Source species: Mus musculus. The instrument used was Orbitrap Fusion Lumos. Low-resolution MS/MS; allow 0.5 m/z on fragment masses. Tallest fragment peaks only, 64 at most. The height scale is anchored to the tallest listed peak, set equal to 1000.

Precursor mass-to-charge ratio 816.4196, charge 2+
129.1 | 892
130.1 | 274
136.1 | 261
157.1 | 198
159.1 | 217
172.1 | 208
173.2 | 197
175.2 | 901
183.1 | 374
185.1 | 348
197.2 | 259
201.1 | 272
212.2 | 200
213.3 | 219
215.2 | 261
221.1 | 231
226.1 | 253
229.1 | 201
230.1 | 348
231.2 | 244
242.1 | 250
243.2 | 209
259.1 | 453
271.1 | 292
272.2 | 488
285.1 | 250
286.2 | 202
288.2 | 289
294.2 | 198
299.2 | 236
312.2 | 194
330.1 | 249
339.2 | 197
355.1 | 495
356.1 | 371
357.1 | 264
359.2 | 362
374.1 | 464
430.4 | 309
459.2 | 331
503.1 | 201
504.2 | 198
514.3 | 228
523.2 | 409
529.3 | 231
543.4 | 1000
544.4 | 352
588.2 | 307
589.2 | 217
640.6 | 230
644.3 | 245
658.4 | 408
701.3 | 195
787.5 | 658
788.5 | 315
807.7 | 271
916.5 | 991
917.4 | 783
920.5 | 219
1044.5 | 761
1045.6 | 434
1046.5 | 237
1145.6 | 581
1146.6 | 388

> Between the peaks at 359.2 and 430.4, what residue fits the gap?
Observed 71.2, residue mass 71.0, matched to alanine (A).

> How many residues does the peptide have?
The peptide is 14 residues long.

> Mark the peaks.
175.2 is y_1, 288.2 is y_2, 359.2 is y_3, 430.4 is y_4, 543.4 is y_5, 658.4 is y_6, 787.5 is y_7, 916.5 is y_8, 1044.5 is y_9, 1145.6 is y_10, 259.1 is b_2, 374.1 is b_3, 588.2 is b_5, 157.1 is y_1-18, 271.1 is y_2-17, 242.1 is b_2-17, 459.2 is a_4 or y_8(2+), 807.7 is p-18(2+), 544.4 is y_5+i, 788.5 is y_7+i, 1045.6 is y_9+i, 1146.6 is y_10+i

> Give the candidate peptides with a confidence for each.
[-18.0106]-EFDLTKEEDLAALR (confidence 0.99)

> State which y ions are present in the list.
y1, y2, y3, y4, y5, y6, y7, y8, y9 and y10.